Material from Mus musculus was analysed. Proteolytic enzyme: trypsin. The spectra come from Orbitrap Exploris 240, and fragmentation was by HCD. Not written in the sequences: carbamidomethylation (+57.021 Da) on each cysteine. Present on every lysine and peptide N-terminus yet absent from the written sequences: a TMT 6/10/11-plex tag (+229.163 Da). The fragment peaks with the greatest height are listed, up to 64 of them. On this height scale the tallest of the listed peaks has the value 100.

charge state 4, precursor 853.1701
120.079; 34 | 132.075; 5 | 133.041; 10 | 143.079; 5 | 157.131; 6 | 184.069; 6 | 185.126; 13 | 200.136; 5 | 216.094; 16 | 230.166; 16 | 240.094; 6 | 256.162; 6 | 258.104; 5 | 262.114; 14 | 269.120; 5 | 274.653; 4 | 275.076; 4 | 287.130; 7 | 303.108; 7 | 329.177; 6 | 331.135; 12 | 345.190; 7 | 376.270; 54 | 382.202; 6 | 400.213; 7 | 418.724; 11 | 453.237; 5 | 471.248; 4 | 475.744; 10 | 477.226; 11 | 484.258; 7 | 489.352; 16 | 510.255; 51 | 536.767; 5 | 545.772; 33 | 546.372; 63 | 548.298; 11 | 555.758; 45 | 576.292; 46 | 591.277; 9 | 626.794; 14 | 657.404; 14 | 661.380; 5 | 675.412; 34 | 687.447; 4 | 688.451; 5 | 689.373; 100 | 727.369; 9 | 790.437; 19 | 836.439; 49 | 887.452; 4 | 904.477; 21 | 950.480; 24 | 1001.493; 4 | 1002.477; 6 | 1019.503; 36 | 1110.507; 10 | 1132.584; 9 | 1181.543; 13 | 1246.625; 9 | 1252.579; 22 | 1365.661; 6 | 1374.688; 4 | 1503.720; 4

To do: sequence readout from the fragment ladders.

For precursor m/z 853.1701 and charge 4+: neutral mass 3408.651 Da.

y series from the C-terminal end, starting value H2O + H+ (19.018):
y1 376.270: +357.252 = K(+229.16)
y2 489.352: +113.082 = L/I
y3 546.372: +57.020 = G
y4 675.412: +129.040 = E
y5 790.437: +115.025 = D
y6 904.477: +114.040 = N
y7 1019.503: +115.026 = D
y8 1132.584: +113.081 = L/I
y9 1246.625: +114.041 = N
y10 1374.688: +128.063 = Q
y11 1503.720: +129.032 = E
Whole peptide (MH+) minus the last y ion: 1905.94 = an open gap

From the N-terminus, the b series, with one proton (1.007) as its origin:
b2 477.226: +476.219 = a gap that fits C(+57.02) + S, after taking off the terminal +229.16 (order open)
b3 576.292: +99.066 = V
b4 689.373: +113.081 = L/I
b5 836.439: +147.066 = F
b6 950.480: +114.041 = N
b7 1110.507: +160.027 = C(+57.02)
b8 1181.543: +71.036 = A
b9 1252.579: +71.036 = A
b10 1365.661: +113.082 = L/I

Between the cleavages of b 1365.661 and y 1503.720, by the precursor mass: 541.28 = an open gap

What the steps support is <gap 476.219>VLFNCAAL<gap 541.28>EQNLDNDEGLK; they leave the rest open. L is written for L/I.

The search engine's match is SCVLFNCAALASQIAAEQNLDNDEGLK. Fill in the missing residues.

(tmt)-SC(cam) accounts for the 476.219 gap (calc. 476.226).
ASQIAA accounts for the 541.28 gap (calc. 541.286).
Peptide mass: 3408.706 Da (calculated).

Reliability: 0.99
Annotation: 376.27 is y1; 489.35 is y2; 546.37 is y3; 675.41 is y4; 790.44 is y5; 904.48 is y6; 1019.50 is y7; 510.26 is y7^2+; 1132.58 is y8; 1246.63 is y9; 1374.69 is y10; 1503.72 is y11; 477.23 is b2; 576.29 is b3; 689.37 is b4; 836.44 is b5; 950.48 is b6; 1110.51 is b7; 1181.54 is b8; 1252.58 is b9; 1365.66 is b10; 657.40 is y4-H2O; 887.45 is y6-NH3; 1001.49 is y7-H2O; 1002.48 is y7-NH3; 548.30 is a3; 661.38 is a4; 143.08 is internal AA; 157.13 is internal AL-CO; 185.13 is internal AL; 216.09 is internal SQ; 240.09 is internal EQ-H2O; 256.16 is internal AAL; 258.10 is internal EQ; 262.11 is internal FN; 269.12 is internal ASQ-H2O; 275.08 is internal NC; 287.13 is internal ASQ; 303.11 is internal CAA; 329.18 is internal SQI; 400.21 is internal LASQ; 120.08 is immonium F; 133.04 is immonium C(cam); 230.17 is cleaved tag